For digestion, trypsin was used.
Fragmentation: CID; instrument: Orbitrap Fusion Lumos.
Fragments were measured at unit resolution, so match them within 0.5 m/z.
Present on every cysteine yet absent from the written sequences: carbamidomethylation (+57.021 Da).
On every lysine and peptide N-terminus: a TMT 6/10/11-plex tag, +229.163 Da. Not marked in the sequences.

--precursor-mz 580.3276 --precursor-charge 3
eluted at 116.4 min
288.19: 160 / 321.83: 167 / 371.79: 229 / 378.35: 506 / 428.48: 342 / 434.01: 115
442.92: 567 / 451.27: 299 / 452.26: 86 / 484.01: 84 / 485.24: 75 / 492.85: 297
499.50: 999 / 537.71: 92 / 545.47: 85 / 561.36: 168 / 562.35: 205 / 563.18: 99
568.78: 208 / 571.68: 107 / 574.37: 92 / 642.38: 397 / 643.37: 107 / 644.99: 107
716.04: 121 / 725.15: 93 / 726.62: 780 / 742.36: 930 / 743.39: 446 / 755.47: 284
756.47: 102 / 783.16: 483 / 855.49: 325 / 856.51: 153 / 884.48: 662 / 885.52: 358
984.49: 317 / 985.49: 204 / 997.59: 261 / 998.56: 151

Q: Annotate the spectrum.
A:
mz,ion
288.19,y2 +LR
451.27,y3 +Y
742.36,y5 +YQ
371.79,y5^2
855.49,y6 +I
428.48,y6^2
984.49,y7 +E
492.85,y7^2
642.38,b4
321.83,b4^2
755.47,b5 +L
378.35,b5^2
884.48,b6 +E
442.92,b6^2
997.59,b7 +I
499.50,b7^2
644.99,b9^2 +YQ
726.62,b10^2 +Y
783.16,b11^2 +L
561.36,y4-H2O
562.35,y4-NH3
568.78,y9-H2O^2
574.37,precursor-H2O^3
452.26,y3 M+1
563.18,y4-NH3 M+1
643.37,b4 M+1
743.39,y5 M+1
756.47,b5 M+1
856.51,y6 M+1
885.52,b6 M+1
985.49,y7 M+1
998.56,b7 M+1

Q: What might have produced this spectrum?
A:
  LQNGLEIYQYLR | confident

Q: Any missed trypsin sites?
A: None were missed.